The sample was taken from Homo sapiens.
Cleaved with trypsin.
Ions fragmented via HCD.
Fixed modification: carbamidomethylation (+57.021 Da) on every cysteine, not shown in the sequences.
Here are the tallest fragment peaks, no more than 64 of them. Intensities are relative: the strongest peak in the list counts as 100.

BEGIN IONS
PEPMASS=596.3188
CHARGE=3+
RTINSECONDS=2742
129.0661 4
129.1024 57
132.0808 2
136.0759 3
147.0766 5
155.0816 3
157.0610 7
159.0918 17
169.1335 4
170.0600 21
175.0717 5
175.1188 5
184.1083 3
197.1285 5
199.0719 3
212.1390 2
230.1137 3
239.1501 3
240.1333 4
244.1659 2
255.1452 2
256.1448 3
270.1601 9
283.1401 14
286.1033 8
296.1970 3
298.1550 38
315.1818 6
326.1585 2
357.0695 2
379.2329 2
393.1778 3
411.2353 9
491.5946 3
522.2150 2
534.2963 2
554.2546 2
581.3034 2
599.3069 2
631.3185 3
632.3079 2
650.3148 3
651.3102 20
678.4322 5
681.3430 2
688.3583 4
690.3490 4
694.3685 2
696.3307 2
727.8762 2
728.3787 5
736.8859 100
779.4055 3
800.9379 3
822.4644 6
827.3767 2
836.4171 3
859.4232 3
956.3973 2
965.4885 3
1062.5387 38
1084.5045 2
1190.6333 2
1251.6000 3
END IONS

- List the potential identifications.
  WKPGQKPWKPSYER
Confidence: 99%

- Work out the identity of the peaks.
  136.08 immonium Y, 155.08 int. PG, 159.09 immonium W, 175.12 y1, 283.14 int. PGQ, 298.16 b2-17, 315.18 b2, 326.16 y5^2, 411.24 int. KPGQ, 491.59 y12^3, 554.25 y4, 651.31 y5, 688.36 y11^2, 694.37 int. PGQKPW, 727.88 y12-18^2, 728.38 y12-17^2, 736.89 y12^2, 779.41 y6, 800.94 y13^2, 822.46 b7, 965.49 y7, 1062.54 y8, 1190.63 y9